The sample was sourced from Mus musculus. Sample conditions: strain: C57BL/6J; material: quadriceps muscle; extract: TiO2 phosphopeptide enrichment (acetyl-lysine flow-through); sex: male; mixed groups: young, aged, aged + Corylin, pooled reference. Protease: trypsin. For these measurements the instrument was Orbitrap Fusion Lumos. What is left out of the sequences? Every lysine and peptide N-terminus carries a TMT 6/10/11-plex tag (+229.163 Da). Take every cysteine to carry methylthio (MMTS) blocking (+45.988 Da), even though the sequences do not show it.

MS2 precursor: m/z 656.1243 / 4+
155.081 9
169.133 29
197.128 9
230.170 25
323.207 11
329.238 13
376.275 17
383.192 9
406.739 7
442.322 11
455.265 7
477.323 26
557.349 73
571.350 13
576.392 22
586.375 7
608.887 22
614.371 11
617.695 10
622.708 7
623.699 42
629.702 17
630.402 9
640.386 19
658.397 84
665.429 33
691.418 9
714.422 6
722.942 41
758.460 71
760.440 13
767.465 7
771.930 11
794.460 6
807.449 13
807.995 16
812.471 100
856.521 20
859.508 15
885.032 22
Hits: {"VLDTPGPVADLKVS[+79.9663]DVTK": "firm, 99%"}
Chemical formula: C106[13C]12H201N23[15N]3O37P
Monoisotopic mass: 2620.4697 Da
Mass error: -0.6 ppm
Protein match: Titin (Ttn, A2ASS6)
Measured neutral mass: 2620.468 Da
Assignments: 155.081 -> int(PG); 169.133 -> int(PV-CO); 197.128 -> int(PV); 230.170 -> intact tag; 329.238 -> b1; 376.275 -> y1; 383.192 -> int(PVAD); 442.322 -> b2; 477.323 -> y2; 557.349 -> b3; 576.392 -> y3; 586.375 -> int(DLK); 608.887 -> y7-H3PO4²⁺; 630.402 -> a4; 640.386 -> b4-H2O; 658.397 -> b4; 665.429 -> y8-H3PO4²⁺; 691.418 -> y4; 714.422 -> y8²⁺; 722.942 -> y9-H3PO4²⁺; 758.460 -> y10-H3PO4²⁺; 760.440 -> y5-H3PO4; 771.930 -> y9²⁺; 794.460 -> b6-H2O; 807.449 -> y10²⁺; 807.995 -> y11-H3PO4²⁺; 812.471 -> b6; 856.521 -> y12-H3PO4²⁺; 859.508 -> y6-H3PO4; 885.032 -> y13-H3PO4²⁺